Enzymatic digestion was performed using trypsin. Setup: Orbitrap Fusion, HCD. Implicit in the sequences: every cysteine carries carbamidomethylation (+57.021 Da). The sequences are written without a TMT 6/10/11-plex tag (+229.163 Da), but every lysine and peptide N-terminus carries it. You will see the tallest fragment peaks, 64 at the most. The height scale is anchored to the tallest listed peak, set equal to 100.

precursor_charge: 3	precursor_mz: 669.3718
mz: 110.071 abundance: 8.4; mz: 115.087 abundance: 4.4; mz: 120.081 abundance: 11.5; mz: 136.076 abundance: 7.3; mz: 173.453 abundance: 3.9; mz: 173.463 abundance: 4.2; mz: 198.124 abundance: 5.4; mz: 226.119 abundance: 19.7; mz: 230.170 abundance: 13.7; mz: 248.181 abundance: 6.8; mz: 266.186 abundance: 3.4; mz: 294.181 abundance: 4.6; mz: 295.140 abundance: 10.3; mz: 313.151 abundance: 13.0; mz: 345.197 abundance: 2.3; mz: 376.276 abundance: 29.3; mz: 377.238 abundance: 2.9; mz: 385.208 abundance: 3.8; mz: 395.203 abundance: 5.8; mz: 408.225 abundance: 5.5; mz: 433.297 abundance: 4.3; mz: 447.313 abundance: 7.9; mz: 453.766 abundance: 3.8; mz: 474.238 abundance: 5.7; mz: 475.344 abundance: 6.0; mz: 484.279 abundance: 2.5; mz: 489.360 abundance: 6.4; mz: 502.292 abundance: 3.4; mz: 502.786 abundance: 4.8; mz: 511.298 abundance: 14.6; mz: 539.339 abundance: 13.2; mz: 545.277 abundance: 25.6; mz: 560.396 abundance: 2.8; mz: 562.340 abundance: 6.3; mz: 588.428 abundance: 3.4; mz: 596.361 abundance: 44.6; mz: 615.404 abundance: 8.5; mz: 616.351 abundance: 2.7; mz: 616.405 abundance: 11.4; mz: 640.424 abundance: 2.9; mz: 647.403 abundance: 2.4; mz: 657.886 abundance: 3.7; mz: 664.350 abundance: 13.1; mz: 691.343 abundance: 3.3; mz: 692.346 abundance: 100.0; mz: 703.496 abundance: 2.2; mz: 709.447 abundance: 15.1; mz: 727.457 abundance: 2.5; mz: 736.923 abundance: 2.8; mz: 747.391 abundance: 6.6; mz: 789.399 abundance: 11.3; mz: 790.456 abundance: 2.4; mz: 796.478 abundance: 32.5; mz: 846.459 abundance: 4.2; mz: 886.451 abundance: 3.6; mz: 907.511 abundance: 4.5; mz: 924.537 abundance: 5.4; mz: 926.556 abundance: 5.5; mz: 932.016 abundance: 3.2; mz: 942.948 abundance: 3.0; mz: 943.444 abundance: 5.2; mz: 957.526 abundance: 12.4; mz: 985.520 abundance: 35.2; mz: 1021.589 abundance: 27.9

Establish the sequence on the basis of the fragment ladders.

Precursor neutral mass is 2005.094 Da (m/z 669.3718, charge state 3+).

Reading the y ions from the C-terminus, with water plus a proton (19.018) as the start:
y1 376.276: +357.258 = K(+229.16)
y2 539.339: +163.063 = Y
y3 596.361: +57.022 = G
y4 709.447: +113.086 = L/I
y5 796.478: +87.031 = S
y6 924.537: +128.059 = Q
y7 1021.589: +97.052 = P
From the final y ion to the whole peptide (MH+): 984.51 = a stretch that the mass alone does not identify

b ions read from the N-terminal end; the starting point is a proton (1.007):
b1 345.197: +344.190 = D with the terminal +229.16
b2 474.238: +129.041 = E
b3 545.277: +71.039 = A
b4 692.346: +147.069 = F
b5 789.399: +97.053 = P
b6 886.451: +97.052 = P
b7 985.520: +99.069 = V

Peptide: DEAFPPVPQSLGYK | calculated mass: 2005.093 Da. Note that the steps do not separate L from I.

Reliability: 99%
Peak annotations: 120.081 imm. F | 136.076 imm. Y | 198.124 internal-PQ-CO | 226.119 internal-PQ | 230.170 tag ion | 294.181 internal-PPV | 295.140 internal-PQS-H2O | 313.151 internal-PQS | 345.197 b1 | 376.276 y1 | 453.766 y6-H2O^2 | 474.238 b2 | 502.292 y7-H2O^2 | 502.786 y7-NH3^2 | 511.298 y7^2 | 539.339 y2 | 545.277 b3 | 596.361 y3 | 657.886 y10^2 | 664.350 a4 | 692.346 b4 | 709.447 y4 | 789.399 b5 | 796.478 y5 | 886.451 b6 | 907.511 y6-NH3 | 924.537 y6 | 957.526 a7 | 985.520 b7 | 1021.589 y7
Probably co-isolated: DASLMVTNDGATILK, charge 3, m/z 669.71; its peaks: 489.360 y2 | 616.351 b4 | 703.496 y4 | 747.391 b5 | 846.459 b6